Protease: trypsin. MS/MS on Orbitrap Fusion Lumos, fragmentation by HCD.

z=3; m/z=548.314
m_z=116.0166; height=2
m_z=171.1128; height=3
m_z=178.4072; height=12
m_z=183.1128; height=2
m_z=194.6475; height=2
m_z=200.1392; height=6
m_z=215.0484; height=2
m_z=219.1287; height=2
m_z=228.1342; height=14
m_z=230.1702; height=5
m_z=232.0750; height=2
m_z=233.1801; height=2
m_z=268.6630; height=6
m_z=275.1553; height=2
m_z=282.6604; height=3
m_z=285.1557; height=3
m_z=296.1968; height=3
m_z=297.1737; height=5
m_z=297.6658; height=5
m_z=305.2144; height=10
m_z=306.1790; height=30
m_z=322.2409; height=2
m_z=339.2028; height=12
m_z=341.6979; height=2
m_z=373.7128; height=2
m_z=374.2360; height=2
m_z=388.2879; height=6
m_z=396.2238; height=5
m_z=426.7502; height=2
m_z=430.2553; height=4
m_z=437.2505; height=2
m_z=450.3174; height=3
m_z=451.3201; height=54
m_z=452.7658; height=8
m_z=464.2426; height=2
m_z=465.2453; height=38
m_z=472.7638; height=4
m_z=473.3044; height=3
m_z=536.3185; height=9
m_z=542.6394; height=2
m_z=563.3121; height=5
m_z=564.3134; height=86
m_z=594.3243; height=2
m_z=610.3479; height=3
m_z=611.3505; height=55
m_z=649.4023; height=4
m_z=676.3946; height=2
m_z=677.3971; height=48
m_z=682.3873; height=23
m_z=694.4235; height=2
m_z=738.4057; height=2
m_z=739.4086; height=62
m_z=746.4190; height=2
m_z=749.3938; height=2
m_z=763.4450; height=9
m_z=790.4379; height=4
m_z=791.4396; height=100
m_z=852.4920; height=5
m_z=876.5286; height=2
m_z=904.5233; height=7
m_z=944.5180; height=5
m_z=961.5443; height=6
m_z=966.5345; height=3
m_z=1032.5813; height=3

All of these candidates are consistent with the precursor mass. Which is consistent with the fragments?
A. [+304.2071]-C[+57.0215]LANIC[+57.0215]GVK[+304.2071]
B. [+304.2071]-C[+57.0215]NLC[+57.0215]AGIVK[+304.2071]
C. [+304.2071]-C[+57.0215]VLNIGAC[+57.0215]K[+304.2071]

It's C: [+304.2071]-C[+57.0215]VLNIGAC[+57.0215]K[+304.2071]. Matched b and y ion counts: 2 for A, 2 for B and 16 for C.

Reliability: 99%
Ion assignments:
451.3201: y1
611.3505: y2
306.1790: y2++
682.3873: y3
341.6979: y3++
739.4086: y4
852.4920: y5
426.7502: y5++
966.5345: y6
465.2453: b1
564.3134: b2
677.3971: b3
791.4396: b4
904.5233: b5
961.5443: b6
1032.5813: b7
594.3243: y2-NH3
297.6658: y2-NH3++
944.5180: b6-NH3
437.2505: a1
536.3185: a2
649.4023: a3
763.4450: a4
876.5286: a5
542.6394: p-NH3+++
171.1128: internal IG
200.1392: internal LN-CO
228.1342: internal LN
232.0750: internal AC[+57.0215]
285.1557: internal NIG
305.2144: tag ion